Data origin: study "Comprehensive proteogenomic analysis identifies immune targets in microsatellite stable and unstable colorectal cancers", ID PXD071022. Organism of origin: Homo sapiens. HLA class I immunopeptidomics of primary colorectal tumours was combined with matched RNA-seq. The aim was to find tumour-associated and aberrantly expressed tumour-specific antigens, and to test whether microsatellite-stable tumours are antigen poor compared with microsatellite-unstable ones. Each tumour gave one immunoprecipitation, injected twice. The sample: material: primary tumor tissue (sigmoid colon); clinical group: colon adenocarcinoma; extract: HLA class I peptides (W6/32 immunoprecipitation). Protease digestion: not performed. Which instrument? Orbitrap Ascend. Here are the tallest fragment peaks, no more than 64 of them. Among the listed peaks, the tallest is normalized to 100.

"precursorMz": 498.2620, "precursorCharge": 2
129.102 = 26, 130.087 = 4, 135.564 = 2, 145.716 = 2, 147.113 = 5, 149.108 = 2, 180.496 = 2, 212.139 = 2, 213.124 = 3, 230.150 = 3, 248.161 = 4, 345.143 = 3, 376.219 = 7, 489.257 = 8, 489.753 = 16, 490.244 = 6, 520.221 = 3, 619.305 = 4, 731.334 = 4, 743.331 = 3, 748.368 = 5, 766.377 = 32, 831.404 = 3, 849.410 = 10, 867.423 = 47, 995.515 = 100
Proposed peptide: KTFQDGATK 99%
PTMs: none | Molecular formula: C43H70N12O15 | Intensity explained: 93% | Bond coverage: 6 of 8 | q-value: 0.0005 | Neutral mass: 994.509 Da | Order not shown by the fragments: Q4-D5, G6-A7
Fragment assignments:
129.102  y1-H2O
130.087  y1-NH3
147.113  y1
212.139  b2-H2O
213.124  b2-NH3
230.150  b2
248.161  y2
345.143  int(DGAT)
376.219  y4
489.257  prec-H2O++
489.753  prec-NH3++
619.305  y6
731.334  b7-NH3
748.368  b7
766.377  y7
831.404  b8-H2O
849.410  b8
867.423  y8
995.515  prec